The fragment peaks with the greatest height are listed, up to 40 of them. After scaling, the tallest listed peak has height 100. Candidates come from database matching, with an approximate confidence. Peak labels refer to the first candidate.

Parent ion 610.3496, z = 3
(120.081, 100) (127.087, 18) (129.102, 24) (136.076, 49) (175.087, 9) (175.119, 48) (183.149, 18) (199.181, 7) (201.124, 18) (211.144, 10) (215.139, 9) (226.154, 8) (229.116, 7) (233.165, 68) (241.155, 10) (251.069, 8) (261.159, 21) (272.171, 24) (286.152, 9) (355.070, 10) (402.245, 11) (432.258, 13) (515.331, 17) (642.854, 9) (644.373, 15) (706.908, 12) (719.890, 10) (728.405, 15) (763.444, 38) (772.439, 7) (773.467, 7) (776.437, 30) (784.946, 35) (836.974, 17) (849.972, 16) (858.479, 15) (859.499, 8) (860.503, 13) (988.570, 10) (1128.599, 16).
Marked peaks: 175.119 (y1), 402.245 (y3), 515.331 (y4), 644.373 (y5), 1128.599 (y10), 642.854 (y11++), 728.405 (y12++), 784.946 (y13++), 858.479 (y14++), 261.159 (b2), 286.152 (y2-NH3), 719.890 (y12-NH3++), 776.437 (y13-NH3++), 849.972 (y14-NH3++), 233.165 (a2), 432.258 (FLK[Carbamyl] internal), 120.081 (imm F)
ID: LFLK[Carbamyl]RPTGTQELVQR [0.90]
Chemical formula: C81H137N25O23
Calculated mass: 1828.0319 Da
Error: -2.7 ppm
Share of listed intensity explained: 57%
Bond coverage: 9 of 14
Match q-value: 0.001
Protein's organism: Salpingoeca rosetta
Residues the ladder does not order: P6-Q10, V13-Q14

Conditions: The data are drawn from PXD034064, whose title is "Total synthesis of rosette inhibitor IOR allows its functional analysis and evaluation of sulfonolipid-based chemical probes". Proteins were proteolysed with trypsin.